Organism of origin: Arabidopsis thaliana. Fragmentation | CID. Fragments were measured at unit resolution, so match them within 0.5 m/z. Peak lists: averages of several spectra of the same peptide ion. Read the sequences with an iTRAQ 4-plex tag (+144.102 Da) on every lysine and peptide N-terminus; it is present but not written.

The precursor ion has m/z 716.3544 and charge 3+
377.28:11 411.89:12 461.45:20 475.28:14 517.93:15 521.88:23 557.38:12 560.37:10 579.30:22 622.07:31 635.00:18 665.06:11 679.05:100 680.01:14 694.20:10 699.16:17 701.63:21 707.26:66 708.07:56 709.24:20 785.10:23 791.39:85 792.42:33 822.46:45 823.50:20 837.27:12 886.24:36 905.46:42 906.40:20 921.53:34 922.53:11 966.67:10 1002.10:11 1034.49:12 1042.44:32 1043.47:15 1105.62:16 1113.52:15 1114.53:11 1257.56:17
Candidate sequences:
- ASGDYAIVIAHNPDSDTTR (firm)
Formula: C88[13C]3H143N26[15N]O33 | Calculated monoisotopic mass: 2146.0413 Da | Share of listed intensity explained: 74% | Protein: Large ribosomal subunit protein uL2z (RPL8A, P46286) | Taxon: Arabidopsis thaliana | Residues the ladder does not order: S2-D4, Y5-I7, S15-D16, T17-R19
Peak assignments: y3 377.28; b7++ 411.89; b8++ 461.45; b4 475.28; b9++ 517.93; y9++ 521.88; y10++ 557.38; y5 579.30; b11++ 622.07; b12++ 679.05; y6 694.20; b14++ 785.10; y7 791.39; y7 13C 792.42; b7 822.46; b7 13C 823.50; y15++ 837.27; b16++ 886.24; y8 905.46; y8 13C 906.40; b8 921.53; b8 13C 922.53; y18++ 966.67; b9 1034.49; y9 1042.44; y9 13C 1043.47; b10 1105.62; y10 1113.52; y10 13C 1114.53